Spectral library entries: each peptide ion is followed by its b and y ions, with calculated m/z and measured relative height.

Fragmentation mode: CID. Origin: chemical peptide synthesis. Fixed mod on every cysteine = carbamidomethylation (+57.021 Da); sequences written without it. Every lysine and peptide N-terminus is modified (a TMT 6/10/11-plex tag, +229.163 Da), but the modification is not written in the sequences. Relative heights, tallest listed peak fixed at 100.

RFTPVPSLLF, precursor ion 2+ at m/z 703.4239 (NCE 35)
279.1703	4	y2
386.2713	2	b1
392.2544	1	y3
415.7579	7	b5(2+)
464.2843	8	b6(2+)
507.8003	39	b7(2+)
533.3397	3	b2
564.3423	75	b8(2+)
576.3392	15	y5
620.8844	100	b9(2+)
634.3874	5	b3
675.4076	20	y6
731.4402	1	b4
772.4603	2	y7
830.5086	49	b5
873.5081	1	y8
1014.5934	9	b7
1127.6775	18	b8
1240.7615	3	b9

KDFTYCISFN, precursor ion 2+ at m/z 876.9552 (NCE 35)
280.1292	1	y2
557.3209	9	b5(2+)
587.4281	7	b1
637.3362	100	b6(2+)
640.2759	2	y5
693.8782	94	b7(2+)
702.4550	36	b2
737.3942	97	b8(2+)
803.3392	2	y6
810.9285	32	b9(2+)
849.5234	5	b3
950.5712	9	b4
1051.4553	3	y8
1113.6345	15	b5
1273.6652	5	b6
1386.7491	8	b7
1473.7812	2	b8

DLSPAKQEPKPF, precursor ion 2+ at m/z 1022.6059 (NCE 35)
345.1971	9	b1
458.2812	4	b2
545.3132	11	b3
599.8635	2	b7(2+)
620.3969	2	y3
664.3847	3	b8(2+)
666.4080	5	y7(2+)
701.9266	2	y8(2+)
712.9111	2	b9(2+)
713.4031	5	b5
717.4497	44	y4
750.4529	34	y9(2+)
793.9689	8	y10(2+)
846.4922	5	y5
850.5110	78	y11(2+)
891.5400	100	b10(2+)
940.0665	10	b11(2+)
974.5508	7	y6
1070.6610	10	b6
1198.7196	10	b7
1327.7622	50	b8
1331.8087	5	y7
1402.8458	2	y8
1424.8149	1	b9
1499.8987	17	y9
1586.9307	5	y10
1700.0148	5	y11

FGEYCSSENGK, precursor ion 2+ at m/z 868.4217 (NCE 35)
376.2757	38	y1
377.2386	24	b1
425.7270	1	y6(2+)
433.2972	18	y2
434.2601	12	b2
505.7423	7	y7(2+)
547.3401	45	y3
563.3027	57	b3
587.2740	1	y8(2+)
651.7953	3	y9(2+)
676.3827	20	y4
726.3660	23	b4
763.4147	27	y5
850.4468	100	y6
886.3967	15	b5
973.4287	10	b6
1010.4774	27	y7
1060.4607	11	b7
1173.5408	59	y8
1189.5033	34	b8
1302.5834	10	y9
1303.5463	19	b9
1359.6049	60	y10
1360.5677	35	b10

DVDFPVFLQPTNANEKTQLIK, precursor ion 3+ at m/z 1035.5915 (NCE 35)
301.7256	3	y3(2+)
345.1971	8	b1
365.7549	3	y4(2+)
376.2757	38	y1
416.2787	2	y5(2+)
444.2656	6	b2
489.3598	12	y2
559.2925	68	b3
594.9077	12	y6(2+)
602.4438	11	y3
659.4290	8	y7(2+)
706.3609	30	b4
716.4504	8	y8(2+)
730.5024	27	y4
751.9689	14	y9(2+)
803.4137	8	b5
808.9904	17	y10(2+)
831.5501	6	y5
859.5143	9	y11(2+)
902.4821	30	b6
908.0406	58	y12(2+)
972.0699	100	y13(2+)
1028.6119	8	y14(2+)
1049.5505	15	b7
1102.1461	36	y15(2+)
1137.6122	14	b16(2+)
1151.6804	9	y16(2+)
1162.6345	21	b8
1188.1360	11	b17(2+)
1188.8080	14	y6
1200.2068	27	y17(2+)
1252.1653	12	b18(2+)
1273.7410	89	y18(2+)
1290.6931	36	b9
1308.7073	11	b19(2+)
1317.8506	12	y7
1331.2544	8	y19(2+)
1365.2494	15	b20(2+)
1380.7887	27	y20(2+)
1387.7460	3	b10
1431.8936	14	y8
1488.7936	3	b11
1502.9307	6	y9
1602.8365	3	b12
1616.9736	5	y10
1718.0212	2	y11
1787.9166	3	b14
1815.0740	20	y12
1916.9591	5	b15

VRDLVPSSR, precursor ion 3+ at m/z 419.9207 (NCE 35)
131.5791	2	y2(2+)
175.1190	10	y1
223.6215	13	y4(2+)
243.1735	15	b2(2+)
262.1510	2	y2
300.6870	100	b3(2+)
329.2386	5	b1
349.1830	10	y3
357.2290	21	b4(2+)
406.7632	37	b5(2+)
446.2358	80	y4
455.2896	6	b6(2+)
465.2618	1	y8(2+)
485.3397	6	b2
498.8056	13	b7(2+)
542.3217	25	b8(2+)
545.3042	9	y5
600.3667	2	b3
658.3882	27	y6
713.4507	2	b4
773.4152	4	y7
812.5192	5	b5

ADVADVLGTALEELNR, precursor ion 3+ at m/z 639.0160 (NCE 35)
289.1619	57	y2
330.6692	7	y5(2+)
402.2459	39	y3
422.7298	11	y7(2+)
473.2536	18	y8(2+)
501.7644	18	y9(2+)
515.3027	14	b3
531.2885	71	y4
558.3064	43	y10(2+)
586.3398	68	b4
607.8406	50	y11(2+)
660.3311	93	y5
665.3541	68	y12(2+)
701.3668	57	b5
773.4152	100	y6
800.4351	71	b6
807.9203	18	y15(2+)
844.4523	18	y7
913.5192	46	b7
945.5000	11	y8
970.5406	4	b8
1002.5214	21	y9
1071.5884	7	b9
1142.6255	7	b10
1255.7096	4	b11

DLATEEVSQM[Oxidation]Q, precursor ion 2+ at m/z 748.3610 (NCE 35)
294.1118	23	y2
345.1971	5	b1
422.1704	6	y3
458.2812	5	b2
509.2024	52	y4
529.3184	13	b3
608.2708	17	y5
630.3660	9	b4
737.3134	8	y6
759.4086	15	b5
866.3560	4	y7
888.4512	22	b6
967.4037	10	y8
987.5196	100	b7
1038.4408	4	y9
1074.5516	17	b8
1151.5249	2	y10
1202.6102	31	b9
1349.6456	11	b10

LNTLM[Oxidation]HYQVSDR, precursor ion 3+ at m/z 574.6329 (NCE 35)
175.1190	29	y1
377.1779	29	y3
452.7172	57	y7(2+)
476.2463	43	y4
478.2653	71	b6(2+)
526.2349	29	y8(2+)
558.3448	71	b3
559.7969	100	b7(2+)
604.3049	86	y5
623.8262	57	b8(2+)
671.4290	57	b4
673.3604	43	b9(2+)
767.3682	100	y6
774.3899	100	b11(2+)
818.4644	57	b5
904.4272	29	y7

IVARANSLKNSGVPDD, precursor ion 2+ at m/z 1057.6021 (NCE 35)
343.2543	2	b1
346.1245	1	y3
442.3227	2	b2
513.3598	2	b3
669.4609	2	b4
687.8568	2	y11(2+)
706.4611	8	b9(2+)
740.4980	2	b5
763.4825	14	b10(2+)
806.9986	10	b11(2+)
835.5093	61	b12(2+)
836.9444	3	y14(2+)
854.5410	6	b6
885.0435	66	b13(2+)
933.5699	4	b14(2+)
941.5730	2	b7
991.0834	100	b15(2+)
1260.6633	4	y10
1411.9149	3	b9
1445.7434	2	y12
1525.9579	1	b10
1769.0798	3	b13
1771.9500	1	y15

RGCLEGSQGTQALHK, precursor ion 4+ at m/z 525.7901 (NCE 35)
257.1710	46	y2(2+)
302.1653	1	b3(2+)
313.7130	14	y3(2+)
349.2315	8	y4(2+)
358.7074	2	b4(2+)
376.2757	57	y1
386.2713	2	b1
413.2608	2	y5(2+)
423.2287	16	b5(2+)
443.2928	1	b2
451.7394	6	b6(2+)
463.7847	5	y6(2+)
492.2954	51	y7(2+)
495.2554	15	b7(2+)
499.9456	4	y12(3+)
513.3347	100	y2
556.3247	2	y8(2+)
559.2847	14	b8(2+)
572.2963	1	y14(3+)
575.6282	29	b14(3+)
587.7955	32	b9(2+)
599.8407	3	y9(2+)
603.3234	1	b3
626.4187	20	y3
628.3514	10	y10(2+)
638.3193	28	b10(2+)
697.4558	12	y4
702.3486	41	b11(2+)
716.4075	5	b4
737.8671	59	b12(2+)
794.4092	64	b13(2+)
829.4301	1	y13(2+)
845.4501	1	b5

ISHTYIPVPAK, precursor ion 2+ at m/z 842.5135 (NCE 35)
343.2543	6	b1
376.2757	12	y1
430.2863	6	b2
447.3128	2	y2
521.3002	1	b7(2+)
544.3656	74	y3
567.3452	8	b3
570.8344	4	b8(2+)
643.4340	3	y4
668.3929	12	b4
671.3900	1	y10(2+)
740.4868	100	y5
831.4562	21	b5
853.5709	13	y6
944.5403	81	b6
1016.6342	14	y7
1041.5930	2	b7
1117.6819	11	y8
1140.6615	32	b8
1254.7407	6	y9
1308.7513	4	b10
1341.7728	8	y10